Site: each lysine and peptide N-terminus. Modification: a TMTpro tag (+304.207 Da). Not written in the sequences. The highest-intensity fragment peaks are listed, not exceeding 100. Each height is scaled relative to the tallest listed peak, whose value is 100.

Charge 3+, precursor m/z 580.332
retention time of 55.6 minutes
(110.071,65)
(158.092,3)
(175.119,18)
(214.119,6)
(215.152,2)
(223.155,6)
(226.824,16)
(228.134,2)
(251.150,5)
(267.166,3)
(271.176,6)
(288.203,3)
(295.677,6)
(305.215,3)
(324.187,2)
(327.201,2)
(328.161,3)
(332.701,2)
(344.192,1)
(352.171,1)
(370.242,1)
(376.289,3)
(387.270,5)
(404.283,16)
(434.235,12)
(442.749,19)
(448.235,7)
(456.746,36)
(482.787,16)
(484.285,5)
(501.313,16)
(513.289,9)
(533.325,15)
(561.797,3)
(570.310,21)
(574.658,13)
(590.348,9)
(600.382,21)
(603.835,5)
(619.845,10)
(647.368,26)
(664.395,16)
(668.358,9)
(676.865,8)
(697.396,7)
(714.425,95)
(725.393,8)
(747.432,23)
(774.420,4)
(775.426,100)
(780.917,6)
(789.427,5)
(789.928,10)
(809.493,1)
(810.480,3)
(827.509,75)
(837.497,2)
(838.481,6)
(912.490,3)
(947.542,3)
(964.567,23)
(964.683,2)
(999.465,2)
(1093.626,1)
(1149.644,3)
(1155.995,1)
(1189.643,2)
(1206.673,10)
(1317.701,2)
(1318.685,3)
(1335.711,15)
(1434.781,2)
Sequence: VEGGQHLNVNVLR
Reliability: 99%
Runners-up: -
Modified residues: only the fixed ones
Share of listed intensity explained: 85%
Bonds covered: 12 of 12
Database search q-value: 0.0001
Order not shown by the fragments: none
What each peak is: immonium H (110.07) | y1-NH3+ (158.09) | y1+ (175.12) | int NV (214.12) | int HL-CO (223.16) | int LN (228.13) | int HL (251.15) | y2-NH3+ (271.18) | y2+ (288.20) | cleaved tag (305.22) | int LNV (327.20) | int NVN (328.16) | y3-NH3+ (370.24) | a1+ (376.29) | y3+ (387.27) | b1+ (404.28) | b6-NH3++ (448.24) | b6++ (456.75) | y8++ (482.79) | y4-NH3+ (484.29) | y4+ (501.31) | b7++ (513.29) | b2+ (533.33) | b8-NH3++ (561.80) | b8++ (570.31) | parent-NH3+++ (574.66) | b3+ (590.35) | y5+ (600.38) | y11++ (603.84) | b9++ (619.85) | b4+ (647.37) | y12++ (668.36) | b10++ (676.87) | y6-NH3+ (697.40) | y6+ (714.43) | a5+ (747.43) | b12-NH3++ (774.42) | b5+ (775.43) | y7-NH3+ (810.48) | y7+ (827.51) | b6+ (912.49) | y8-NH3+ (947.54) | y8+ (964.57) | y10+ (1149.64) | y11-NH3+ (1189.64) | y11+ (1206.67) | y12-H2O+ (1317.70) | y12-NH3+ (1318.69) | y12+ (1335.71)

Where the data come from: Cleavage enzyme: trypsin. Source instrument: Orbitrap Fusion Lumos.